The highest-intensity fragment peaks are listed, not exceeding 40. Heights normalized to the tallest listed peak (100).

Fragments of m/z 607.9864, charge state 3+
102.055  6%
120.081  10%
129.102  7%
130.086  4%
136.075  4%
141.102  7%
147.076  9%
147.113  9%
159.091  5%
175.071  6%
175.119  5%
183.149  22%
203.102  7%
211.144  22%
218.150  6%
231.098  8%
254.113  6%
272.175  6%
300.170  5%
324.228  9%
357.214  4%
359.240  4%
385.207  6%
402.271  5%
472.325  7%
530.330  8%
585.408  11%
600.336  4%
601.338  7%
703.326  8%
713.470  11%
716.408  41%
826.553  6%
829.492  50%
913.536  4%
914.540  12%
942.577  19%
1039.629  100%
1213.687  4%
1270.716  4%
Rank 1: TETYGPAEM[+15.9949]IQILAIR, fairly confident, 90%
Modifications: oxidation on M9 | Molecular formula: C80H132N20O26S | Precursor mass error: +1.7 ppm | Backbone bonds with an ion: 8 of 15 | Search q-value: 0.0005 | Residues whose order the peaks leave open: T1-E2, T3-G5, P6-M9, A14-I15
Peak annotations: imm. E 102.055 | imm. Y 136.075 | y1 175.119 | a2 203.102 | b2 231.098 | y3 359.240 | y4 472.325 | y5 585.408 | y6 713.470 | y7 826.553 | y11 1270.716

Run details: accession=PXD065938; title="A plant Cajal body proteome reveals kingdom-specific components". The sample originates from Nicotiana benthamiana. Recorded for this sample: material: leaf nuclear fractions and isolated Cajal bodies; extract: fluorescence-activated sorted nuclei and particles, crosslink reversed; method: label-free, Orbitrap Exploris 480, top20 HCD; pooled peak list. The peptides result from digestion with trypsin. Charge deconvolution was applied to those fragments whose charge was readable.